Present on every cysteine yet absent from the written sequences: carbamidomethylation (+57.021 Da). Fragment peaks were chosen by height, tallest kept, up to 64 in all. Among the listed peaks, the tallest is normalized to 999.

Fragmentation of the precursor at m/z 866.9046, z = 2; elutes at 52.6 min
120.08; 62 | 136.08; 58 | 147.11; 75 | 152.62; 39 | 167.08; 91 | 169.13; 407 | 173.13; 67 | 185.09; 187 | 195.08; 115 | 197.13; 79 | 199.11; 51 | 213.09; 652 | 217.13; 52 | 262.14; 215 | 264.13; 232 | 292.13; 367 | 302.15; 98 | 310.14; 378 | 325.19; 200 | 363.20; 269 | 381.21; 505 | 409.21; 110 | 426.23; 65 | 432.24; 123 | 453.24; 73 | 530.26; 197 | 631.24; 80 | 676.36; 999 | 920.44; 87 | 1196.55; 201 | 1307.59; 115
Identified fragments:
ion	m/z
imm F	120.08
y1	147.11
internal PV-28	169.13
a2	185.09
b2-18	195.08
internal PV	197.13
b2	213.09
y2	262.14
b3-18	292.13
internal PFG	302.15
b3	310.14
internal PVQ	325.19
a4	381.21
b4	409.21
y4	432.24
internal PFGLD	530.26
y6	676.36
y8	920.44
y10	1196.55
y11-17	1307.59
Putative peptide: (+26)-EGPVQFEEDPFGLDK 90%
Modified residues: an acetaldehyde adduct on the N-terminus | Matched intensity: 83% | Species: Homo sapiens | Residues whose order the peaks leave open: E1-G2, F6-E7, E8-D9, P10-F11, G12-L13

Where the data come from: Taxonomy: Homo sapiens. Sample details: strain: Flp-In T-REx HEK293; material: cell lysate; genotype: stable expression of EGFP-CALCOCO1; treatment: bait: EGFP-CALCOCO1; extract: GFP immunoprecipitate. Digest: trypsin. Spectra were recorded on Q Exactive using HCD fragmentation.